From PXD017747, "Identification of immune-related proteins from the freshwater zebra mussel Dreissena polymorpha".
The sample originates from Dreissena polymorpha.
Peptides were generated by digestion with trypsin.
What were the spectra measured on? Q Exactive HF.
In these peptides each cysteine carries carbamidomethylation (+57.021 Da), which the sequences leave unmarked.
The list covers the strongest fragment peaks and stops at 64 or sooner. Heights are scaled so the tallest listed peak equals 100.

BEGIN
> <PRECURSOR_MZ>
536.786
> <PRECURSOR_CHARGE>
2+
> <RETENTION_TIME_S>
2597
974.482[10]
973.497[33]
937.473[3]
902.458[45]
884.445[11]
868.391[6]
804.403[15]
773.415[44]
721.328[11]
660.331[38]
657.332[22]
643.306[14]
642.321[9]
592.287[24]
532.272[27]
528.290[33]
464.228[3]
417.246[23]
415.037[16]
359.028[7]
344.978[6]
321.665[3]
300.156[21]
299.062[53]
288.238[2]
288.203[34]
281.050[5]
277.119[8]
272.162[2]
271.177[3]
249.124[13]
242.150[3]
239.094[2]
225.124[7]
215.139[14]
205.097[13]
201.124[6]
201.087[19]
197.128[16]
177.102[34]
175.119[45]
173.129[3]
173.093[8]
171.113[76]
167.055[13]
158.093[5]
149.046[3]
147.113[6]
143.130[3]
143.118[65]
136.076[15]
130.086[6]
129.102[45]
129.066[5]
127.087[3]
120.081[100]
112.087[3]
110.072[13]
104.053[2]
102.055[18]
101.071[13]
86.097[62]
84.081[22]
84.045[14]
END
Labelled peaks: y1 +R = 175.12, y2 +L = 288.20, y3 +E = 417.25, y4 +D = 532.27, y5 +Q = 660.33, y6 +L = 773.42, y7 +E = 902.46, y8 +A = 973.50, b2 +VA = 171.11, b3 +E = 300.16, y1-17 = 158.09, y2-17 = 271.18, y5-18 = 642.32, y5-17 = 643.31, y5-18^2 = 321.67, y7-18 = 884.45, a2 = 143.12, a3 = 272.16, AE-28 internal = 173.09, AE internal = 201.09, LQ internal = 242.15, imm E-18 = 84.05, imm L/I = 86.10, imm Q = 101.07, imm E = 102.06, imm R-17 = 112.09
Possible identities:
1) VAELQDELR	0.99
Mods: none
Elemental formula: C45H77N13O17
Cleavages seen: 8 of 8
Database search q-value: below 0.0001
Protein's organism: Dreissena polymorpha
Neutral mass: 1071.557 Da